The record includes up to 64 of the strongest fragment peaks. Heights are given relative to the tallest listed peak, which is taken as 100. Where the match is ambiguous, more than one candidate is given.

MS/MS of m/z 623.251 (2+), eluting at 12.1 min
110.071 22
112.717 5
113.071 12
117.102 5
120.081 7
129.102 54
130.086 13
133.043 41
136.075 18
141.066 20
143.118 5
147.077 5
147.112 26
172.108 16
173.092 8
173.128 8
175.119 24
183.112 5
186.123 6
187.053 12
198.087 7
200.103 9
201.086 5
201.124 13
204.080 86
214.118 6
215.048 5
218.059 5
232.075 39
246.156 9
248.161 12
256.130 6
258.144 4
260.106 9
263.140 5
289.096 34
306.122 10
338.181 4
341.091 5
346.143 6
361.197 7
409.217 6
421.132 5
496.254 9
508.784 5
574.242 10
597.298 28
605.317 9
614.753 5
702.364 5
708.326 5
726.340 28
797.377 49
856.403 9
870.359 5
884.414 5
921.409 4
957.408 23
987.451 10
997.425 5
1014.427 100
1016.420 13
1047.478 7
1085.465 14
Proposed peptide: C[Carbamidomethyl]AGC[Carbamidomethyl]AETSYAR
Confidence in the match: 99%
Calculated monoisotopic mass: 1244.4914 Da
Precursor neutral mass: 1244.487 Da
Specificity: one end was not made by the enzyme
Annotated peaks:
110.071 22 none
112.717 5 none
113.071 12 none
117.102 5 none
120.081 7 none
129.102 54 none
130.086 13 none
133.043 41 a1
136.075 18 immonium Y
141.066 20 none
143.118 5 none
147.077 5 none
147.112 26 none
172.108 16 none
173.092 8 int. AE-CO
173.128 8 none
175.119 24 y1
183.112 5 none
186.123 6 none
187.053 12 none
198.087 7 none
200.103 9 none
201.086 5 int. AE
201.124 13 none
204.080 86 a2
214.118 6 none
215.048 5 none
218.059 5 int. GC[Carbamidomethyl]
232.075 39 b2
246.156 9 y2
248.161 12 none
256.130 6 none
258.144 4 none
260.106 9 none
263.140 5 none
289.096 34 b3
306.122 10 none
338.181 4 none
341.091 5 none
346.143 6 none
361.197 7 none
409.217 6 y3
421.132 5 none
496.254 9 y4
508.784 5 none
574.242 10 none
597.298 28 y5
605.317 9 none
614.753 5 none
702.364 5 none
708.326 5 y6-H2O
726.340 28 y6
797.377 49 y7
856.403 9 none
870.359 5 none
884.414 5 none
921.409 4 none
957.408 23 y8
987.451 10 none
997.425 5 none
1014.427 100 y9
1016.420 13 none
1047.478 7 none
1085.465 14 y10

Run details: Ex vivo fecal microbiota cultured with drugs; proteins trypsin-digested; label-free nanoLC-MS/MS on C18 tip column, 1 h gradient, Orbitrap Exploris 480, DDA top-15 HCD. Sample conditions: organism: human gut metagenome; material: feces (ex vivo cultured gut microbiota). Proteolysis was carried out with trypsin. The spectra come from Orbitrap Exploris 480, and fragmentation was by HCD.